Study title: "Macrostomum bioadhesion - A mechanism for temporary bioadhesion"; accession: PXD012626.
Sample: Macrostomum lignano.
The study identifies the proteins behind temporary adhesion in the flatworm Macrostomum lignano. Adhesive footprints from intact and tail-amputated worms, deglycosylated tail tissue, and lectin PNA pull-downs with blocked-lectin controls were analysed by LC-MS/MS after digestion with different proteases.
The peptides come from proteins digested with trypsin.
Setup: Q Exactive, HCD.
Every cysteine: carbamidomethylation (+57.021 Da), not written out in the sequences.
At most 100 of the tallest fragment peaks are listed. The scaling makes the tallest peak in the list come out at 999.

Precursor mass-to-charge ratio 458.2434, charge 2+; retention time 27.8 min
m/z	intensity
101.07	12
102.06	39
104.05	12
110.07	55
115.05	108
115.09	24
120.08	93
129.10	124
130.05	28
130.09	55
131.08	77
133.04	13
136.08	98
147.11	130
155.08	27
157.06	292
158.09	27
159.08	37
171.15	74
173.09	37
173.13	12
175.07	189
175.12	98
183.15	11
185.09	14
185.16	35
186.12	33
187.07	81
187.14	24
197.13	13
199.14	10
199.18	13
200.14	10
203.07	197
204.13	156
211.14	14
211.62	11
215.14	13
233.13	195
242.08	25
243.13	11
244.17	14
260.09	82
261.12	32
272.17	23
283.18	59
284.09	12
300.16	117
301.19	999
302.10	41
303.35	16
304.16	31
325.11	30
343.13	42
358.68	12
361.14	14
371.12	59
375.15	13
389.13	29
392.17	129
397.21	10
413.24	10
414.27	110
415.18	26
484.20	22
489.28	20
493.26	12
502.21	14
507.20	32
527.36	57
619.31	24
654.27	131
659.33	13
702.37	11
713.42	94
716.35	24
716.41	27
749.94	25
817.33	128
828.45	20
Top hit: SDGELLPGK
P(correct): 99%
Modified residues: none | Calculated mass: 914.4709 Da | Error: +1.5 ppm | Bond coverage: 8 of 8 | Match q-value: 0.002 | Organism: Macrostomum lignano | Precursor neutral mass: 914.472 Da
Peak identities: 147.11 is y1 +K; 204.13 is y2 +G; 301.19 is y3 +P; 414.27 is y4 +L; 527.36 is y5 +L; 713.42 is y7 +GE; 828.45 is y8 +D; 203.07 is b2 +SD; 260.09 is b3 +G; 389.13 is b4 +E; 502.21 is b5 +L; 129.10 is y1-H2O; 130.09 is y1-NH3; 186.12 is y2-H2O; 283.18 is y3-H2O; 242.08 is b3-H2O; 371.12 is b4-H2O; 484.20 is b5-H2O; 175.07 is a2; 361.14 is a4; 155.08 is int. PG; 159.08 is int. GE-CO; 183.15 is int. LP-CO; 187.07 is int. GE; 211.14 is int. LP; 215.14 is int. EL-CO; 243.13 is int. EL; 284.09 is int. DGE-H2O; 300.16 is int. GEL; 302.10 is int. DGE; 413.24 is int. GELL; 415.18 is int. DGEL; 102.06 is Imm-E